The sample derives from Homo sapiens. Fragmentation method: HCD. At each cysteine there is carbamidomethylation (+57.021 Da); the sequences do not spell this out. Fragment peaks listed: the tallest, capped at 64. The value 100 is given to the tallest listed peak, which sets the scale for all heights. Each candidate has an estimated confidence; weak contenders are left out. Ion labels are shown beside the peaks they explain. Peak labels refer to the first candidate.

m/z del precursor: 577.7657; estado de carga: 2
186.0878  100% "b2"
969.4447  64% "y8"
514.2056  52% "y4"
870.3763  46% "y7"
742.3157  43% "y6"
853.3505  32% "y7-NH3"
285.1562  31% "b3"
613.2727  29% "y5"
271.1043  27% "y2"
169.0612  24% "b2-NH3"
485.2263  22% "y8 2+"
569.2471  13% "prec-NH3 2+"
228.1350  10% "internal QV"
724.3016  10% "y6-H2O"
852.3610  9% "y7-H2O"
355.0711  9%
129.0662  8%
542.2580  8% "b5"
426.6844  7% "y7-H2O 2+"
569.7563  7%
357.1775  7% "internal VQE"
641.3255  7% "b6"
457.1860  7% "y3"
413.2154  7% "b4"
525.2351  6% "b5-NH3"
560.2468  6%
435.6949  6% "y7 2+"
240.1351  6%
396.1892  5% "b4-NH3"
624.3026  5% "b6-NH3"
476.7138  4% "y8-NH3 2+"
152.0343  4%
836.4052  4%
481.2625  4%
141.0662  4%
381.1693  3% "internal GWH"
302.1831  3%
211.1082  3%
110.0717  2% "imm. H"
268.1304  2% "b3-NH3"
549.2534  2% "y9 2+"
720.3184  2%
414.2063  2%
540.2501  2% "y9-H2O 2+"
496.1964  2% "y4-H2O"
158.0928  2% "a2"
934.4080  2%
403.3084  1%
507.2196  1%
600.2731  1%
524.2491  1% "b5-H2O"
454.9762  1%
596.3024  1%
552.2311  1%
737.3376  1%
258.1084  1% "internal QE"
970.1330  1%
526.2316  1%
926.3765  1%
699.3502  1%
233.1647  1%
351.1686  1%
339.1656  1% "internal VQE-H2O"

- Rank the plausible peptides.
  GQVQEVGWHD
Probability correct: 0.99

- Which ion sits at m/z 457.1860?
  The peak at m/z 457.1860 is y3: the last 3 residues (WHD), charge 1+.